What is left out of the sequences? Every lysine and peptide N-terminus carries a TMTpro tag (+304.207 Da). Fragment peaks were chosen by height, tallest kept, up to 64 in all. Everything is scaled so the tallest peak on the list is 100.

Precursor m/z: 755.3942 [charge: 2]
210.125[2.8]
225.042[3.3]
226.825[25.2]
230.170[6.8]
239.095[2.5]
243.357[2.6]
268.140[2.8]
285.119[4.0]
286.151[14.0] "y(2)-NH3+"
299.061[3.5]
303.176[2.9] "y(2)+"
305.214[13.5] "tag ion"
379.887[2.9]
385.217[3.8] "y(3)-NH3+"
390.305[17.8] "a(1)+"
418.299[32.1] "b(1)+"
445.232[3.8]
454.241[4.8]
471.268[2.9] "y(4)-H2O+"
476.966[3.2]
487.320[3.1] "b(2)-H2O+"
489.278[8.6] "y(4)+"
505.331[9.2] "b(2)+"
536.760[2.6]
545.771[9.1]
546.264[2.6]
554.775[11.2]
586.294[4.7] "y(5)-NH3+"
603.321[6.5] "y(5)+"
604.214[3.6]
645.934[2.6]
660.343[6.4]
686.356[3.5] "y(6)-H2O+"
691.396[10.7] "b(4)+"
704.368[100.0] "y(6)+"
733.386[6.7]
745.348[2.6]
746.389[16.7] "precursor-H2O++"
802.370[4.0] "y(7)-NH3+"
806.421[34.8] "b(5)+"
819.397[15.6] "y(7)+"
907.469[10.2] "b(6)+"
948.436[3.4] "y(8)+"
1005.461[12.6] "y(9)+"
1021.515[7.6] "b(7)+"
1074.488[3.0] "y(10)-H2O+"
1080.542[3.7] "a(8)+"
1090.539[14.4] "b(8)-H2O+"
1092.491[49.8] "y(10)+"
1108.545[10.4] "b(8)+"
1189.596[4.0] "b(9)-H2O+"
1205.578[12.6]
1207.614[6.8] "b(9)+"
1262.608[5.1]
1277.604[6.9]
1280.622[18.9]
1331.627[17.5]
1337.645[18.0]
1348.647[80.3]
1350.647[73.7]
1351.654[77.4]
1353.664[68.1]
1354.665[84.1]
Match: LSGEDTNSVQR
Reliability: 99%
Also possible: none found
Chemical formula: C55[13C]7H105N17[15N]2O24 | Calculated monoisotopic mass: 1508.7755 Da | Precursor mass error: -1.1 ppm | Cleavages seen: 9 of 10 | Source protein: Uncharacterized protein (Bd0895, Q6MPG0) | Location: 619-629

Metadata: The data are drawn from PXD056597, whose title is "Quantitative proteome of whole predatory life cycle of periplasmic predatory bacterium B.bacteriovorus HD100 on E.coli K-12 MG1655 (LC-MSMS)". The sample is from Bdellovibrio bacteriovorus HD100. Sample conditions: strain: HD100 and K-12 MG1655; material: cell pellet; genotype: wild type; medium: Ca/HEPES buffer. Digestion: trypsin. For these measurements the instrument was Orbitrap Fusion Lumos.